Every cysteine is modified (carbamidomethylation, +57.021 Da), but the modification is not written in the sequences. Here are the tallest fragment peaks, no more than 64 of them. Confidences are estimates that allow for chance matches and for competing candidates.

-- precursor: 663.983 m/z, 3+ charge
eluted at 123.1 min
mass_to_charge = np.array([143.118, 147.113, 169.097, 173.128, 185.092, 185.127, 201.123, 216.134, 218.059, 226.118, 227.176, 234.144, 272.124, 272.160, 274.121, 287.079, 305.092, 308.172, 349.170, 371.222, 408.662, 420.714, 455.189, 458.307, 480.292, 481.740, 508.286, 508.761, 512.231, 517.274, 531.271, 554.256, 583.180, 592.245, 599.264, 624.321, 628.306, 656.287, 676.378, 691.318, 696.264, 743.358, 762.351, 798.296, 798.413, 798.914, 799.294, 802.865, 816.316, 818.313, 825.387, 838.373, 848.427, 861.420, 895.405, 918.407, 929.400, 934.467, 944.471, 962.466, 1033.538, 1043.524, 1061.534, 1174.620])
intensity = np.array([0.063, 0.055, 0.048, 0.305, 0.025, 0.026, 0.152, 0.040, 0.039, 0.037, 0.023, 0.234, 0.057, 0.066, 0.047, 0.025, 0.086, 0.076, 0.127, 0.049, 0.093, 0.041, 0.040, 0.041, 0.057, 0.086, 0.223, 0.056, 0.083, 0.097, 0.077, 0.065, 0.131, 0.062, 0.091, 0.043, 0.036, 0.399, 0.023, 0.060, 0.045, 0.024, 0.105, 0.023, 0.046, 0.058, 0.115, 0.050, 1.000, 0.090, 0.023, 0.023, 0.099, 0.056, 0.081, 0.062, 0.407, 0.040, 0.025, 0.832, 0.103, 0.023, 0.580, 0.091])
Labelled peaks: y1 at 147.113; y2 at 234.144; y3 at 349.170; y4 at 512.231; y5 at 599.264; y6 at 656.287; y7 at 816.316; y7^2 at 408.662; y8 at 929.400; y17^2 at 895.405; b2 at 201.123; b3 at 272.160; b5 at 508.286; b7 at 676.378; b9 at 848.427; b10 at 962.466; b10^2 at 481.740; b11 at 1061.534; b11^2 at 531.271; b12 at 1174.620; y2-18 at 216.134; y7-17 at 799.294; b11-18 at 1043.524; a2 at 173.128; a5 at 480.292; a10 at 934.467; a11 at 1033.538; PA internal at 169.097; LA internal at 185.127; CG internal at 218.059; PAG internal at 226.118; IC internal at 274.121; CGS-18 internal at 287.079; CGS internal at 305.092; AVH internal at 308.172; PAGDN internal at 455.189; PAGDNV internal at 554.256
Call: SLAVHPAGDNVICGSYDSK (confidence 99%)
Molecular formula: C84H132N24O30S; Theoretical neutral mass: 1988.9262 Da; Backbone bonds with an ion: 14 of 18; Source protein: Ribosome biogenesis protein BOP1 (BOP1, Q14137); Location: 625-643

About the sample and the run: Material from Homo sapiens was analysed. The sample: strain: U2OS; material: whole cell lysate; method: SILAC (light vs heavy arginine), Q Exactive Top10 DDA. Peptides were fragmented with HCD.